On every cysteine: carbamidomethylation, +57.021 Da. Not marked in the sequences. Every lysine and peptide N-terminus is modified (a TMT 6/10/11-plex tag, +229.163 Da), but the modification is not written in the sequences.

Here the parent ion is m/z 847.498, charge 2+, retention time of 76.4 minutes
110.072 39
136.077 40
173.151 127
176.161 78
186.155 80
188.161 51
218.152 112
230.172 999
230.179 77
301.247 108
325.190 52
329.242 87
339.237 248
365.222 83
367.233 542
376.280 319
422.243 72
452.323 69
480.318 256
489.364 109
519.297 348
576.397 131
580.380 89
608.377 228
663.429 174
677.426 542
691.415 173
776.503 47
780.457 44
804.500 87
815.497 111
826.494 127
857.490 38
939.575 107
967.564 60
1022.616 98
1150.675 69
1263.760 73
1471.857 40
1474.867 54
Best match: HLQM[Oxidation]LYSSIK
Confidence in the match: 99%
Elemental formula: C71[13C]8H130N16[15N]2O20S
Theoretical neutral mass: 1692.9639 Da
Intensity explained: 67%
Source protein: Glycine betaine methyltransferase (mtgB, Q24SP7)
Residues: 149-158
Organism: Desulfitobacterium hafniense
Matched peaks:
ion	m/z
immonium H	110.072
immonium Y	136.077
whole tag	230.172
a1	339.237
b1	367.233
y1	376.280
a2	452.323
b2	480.318
y2	489.364
y3	576.397
a3	580.380
b3	608.377
y4	663.429
b4-CH4SO	691.415
b5-CH4SO	804.500
p-CH4SO 2+	815.497
y5	826.494
y6	939.575
b6-CH4SO	967.564
y7-CH4SO	1022.616
y8-CH4SO	1150.675
y9-CH4SO	1263.760

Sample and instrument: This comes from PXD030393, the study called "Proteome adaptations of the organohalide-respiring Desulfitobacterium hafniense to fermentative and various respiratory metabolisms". The sample derives from Desulfitobacterium hafniense DCB-2. Sample conditions: strain: DCB-2; material: cells; extract: OFF-Gel peptide fraction; fraction: 12. Proteolysis: trypsin. Setup: Orbitrap Fusion Lumos, HCD.